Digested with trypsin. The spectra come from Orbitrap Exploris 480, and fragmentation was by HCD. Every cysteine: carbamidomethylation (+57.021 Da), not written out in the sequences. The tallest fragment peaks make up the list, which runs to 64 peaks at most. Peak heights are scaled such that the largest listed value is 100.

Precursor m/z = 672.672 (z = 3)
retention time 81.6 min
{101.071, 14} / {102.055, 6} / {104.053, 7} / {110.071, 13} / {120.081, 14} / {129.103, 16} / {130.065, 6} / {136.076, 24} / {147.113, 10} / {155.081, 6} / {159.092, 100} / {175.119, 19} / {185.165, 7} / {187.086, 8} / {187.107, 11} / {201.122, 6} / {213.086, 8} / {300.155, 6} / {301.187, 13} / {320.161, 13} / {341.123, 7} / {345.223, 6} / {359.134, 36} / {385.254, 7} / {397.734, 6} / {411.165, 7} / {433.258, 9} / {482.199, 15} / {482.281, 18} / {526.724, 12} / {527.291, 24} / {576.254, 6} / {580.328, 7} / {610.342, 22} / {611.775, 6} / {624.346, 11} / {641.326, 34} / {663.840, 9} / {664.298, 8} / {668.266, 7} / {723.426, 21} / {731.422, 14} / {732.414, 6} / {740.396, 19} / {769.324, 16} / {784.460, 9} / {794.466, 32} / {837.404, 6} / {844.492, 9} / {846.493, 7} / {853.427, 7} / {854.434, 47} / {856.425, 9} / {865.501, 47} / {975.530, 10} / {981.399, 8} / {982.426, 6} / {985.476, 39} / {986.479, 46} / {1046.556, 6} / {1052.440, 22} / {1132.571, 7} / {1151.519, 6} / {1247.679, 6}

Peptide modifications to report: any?
No reportable modification.

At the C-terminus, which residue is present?
Arginine, i.e. R.

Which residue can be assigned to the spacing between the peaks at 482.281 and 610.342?
The match is glutamine (Q): gap 128.061, residue mass 128.059.

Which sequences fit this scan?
{"GESHAWTPDAVAALQHAVR": "almost certain, 99%"}

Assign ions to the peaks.
159.092: imm. W
865.501: y8
794.466: y7
610.342: y5
1052.440: b10
723.426: y6
175.119: y1
482.281: y4
769.324: b7
482.199: b5
101.071: imm. Q
110.071: imm. H
526.724: b10^2
624.346: y12^2
433.258: y8^2
213.086: int(PD)
981.399: b9
411.165: b4
668.266: b6
345.223: y3
102.055: imm. E
1151.519: b11
1247.679: y12
576.254: b11^2
611.775: b12^2
397.734: y7^2

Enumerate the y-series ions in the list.
y1, y3, y4, y5, y6, y7, y8 and y12.